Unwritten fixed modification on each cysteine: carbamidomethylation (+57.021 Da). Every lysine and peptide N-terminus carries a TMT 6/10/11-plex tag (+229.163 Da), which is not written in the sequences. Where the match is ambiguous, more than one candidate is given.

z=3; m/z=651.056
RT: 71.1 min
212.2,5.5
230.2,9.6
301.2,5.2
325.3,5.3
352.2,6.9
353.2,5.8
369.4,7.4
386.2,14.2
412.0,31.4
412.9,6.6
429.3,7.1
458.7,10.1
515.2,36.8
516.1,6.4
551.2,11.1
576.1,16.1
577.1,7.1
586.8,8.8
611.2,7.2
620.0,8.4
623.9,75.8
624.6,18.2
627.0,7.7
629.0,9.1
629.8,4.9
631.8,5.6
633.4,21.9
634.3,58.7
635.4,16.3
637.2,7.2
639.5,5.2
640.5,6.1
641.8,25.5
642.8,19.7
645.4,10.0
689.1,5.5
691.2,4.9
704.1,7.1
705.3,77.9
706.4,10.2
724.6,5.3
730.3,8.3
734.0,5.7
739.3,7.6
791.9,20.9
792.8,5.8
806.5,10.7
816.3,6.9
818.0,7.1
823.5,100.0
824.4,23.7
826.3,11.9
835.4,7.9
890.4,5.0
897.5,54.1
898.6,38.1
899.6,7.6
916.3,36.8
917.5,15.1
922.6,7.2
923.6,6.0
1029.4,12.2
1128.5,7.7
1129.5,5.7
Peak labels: 823.5 is y5, 922.6 is y6 +V, 623.9 is y9 2+ +PNL, 826.3 is y12 2+ +QFE, 551.2 is y12 3+, 301.2 is b1 +A, 429.3 is b2 +Q, 576.1 is b3 +F, 705.3 is b4 +E, 916.3 is b6 +PN, 458.7 is b6 2+, 1029.4 is b7 +L, 515.2 is b7 2+, 1128.5 is b8 +V, 791.9 is b10 2+ +PK, 352.2 is y3-NH3, 806.5 is y5-NH3, 412.0 is b2-NH3 or y5 2+, 577.1 is b3 isotope, 706.4 is b4 isotope, 824.4 is y5 isotope, 917.5 is b6 isotope, 1129.5 is b8 isotope
Peptide call: AQFEPNLVPKPPR
Probability: 99%
Molecular formula: C85[13C]8H149N21[15N]2O22
Theoretical neutral mass: 1950.1457 Da
Explained intensity: 53%
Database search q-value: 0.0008
Neutral mass: 1950.146 Da

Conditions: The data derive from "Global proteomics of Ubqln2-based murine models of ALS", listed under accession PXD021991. Species in the dataset: Homo sapiens and Mus musculus. Experimental condition: material: hippocampus; tmt channels: Ubqln2 knockout and wild type littermates mixed; method: TMT10-plex SPS-MS3, Orbitrap Fusion; fraction: 1. Proteolysis: trypsin. How were the ions fragmented? By CID. Fragment m/z values are accurate only to about 0.5.